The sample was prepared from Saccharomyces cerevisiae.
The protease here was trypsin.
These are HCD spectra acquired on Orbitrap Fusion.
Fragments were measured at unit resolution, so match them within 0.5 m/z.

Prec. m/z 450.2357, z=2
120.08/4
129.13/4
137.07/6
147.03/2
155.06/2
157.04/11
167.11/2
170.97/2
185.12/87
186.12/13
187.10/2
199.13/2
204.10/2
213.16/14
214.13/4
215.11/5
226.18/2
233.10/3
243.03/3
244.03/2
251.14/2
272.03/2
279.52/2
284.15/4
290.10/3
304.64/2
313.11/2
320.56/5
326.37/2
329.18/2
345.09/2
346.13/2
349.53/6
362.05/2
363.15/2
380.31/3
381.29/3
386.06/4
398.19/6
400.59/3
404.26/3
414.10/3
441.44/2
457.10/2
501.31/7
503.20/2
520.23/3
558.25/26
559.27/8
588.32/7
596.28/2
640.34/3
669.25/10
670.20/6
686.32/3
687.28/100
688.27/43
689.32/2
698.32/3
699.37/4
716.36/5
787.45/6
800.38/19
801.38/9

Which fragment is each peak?
687.28 [y5], 185.12 [y1 or a2], 688.27 [y5 iso1], 558.25 [y4], 800.38 [y6], 213.16 [b2], 669.25 [y5-H2O], 801.38 [y6 iso1], 559.27 [y4 iso1], 398.19 [y3], 284.15 [y2], 380.31 [y3-H2O], 698.32 [b6-NH3], 167.11 [y1-H2O]

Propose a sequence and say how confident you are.
- VIEC(+57.02)NVR(+10.01) (0.99)

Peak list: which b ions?
b2.

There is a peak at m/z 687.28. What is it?
The peak at m/z 687.28 is y5: the last 5 residues (ECNVR), charge 1+.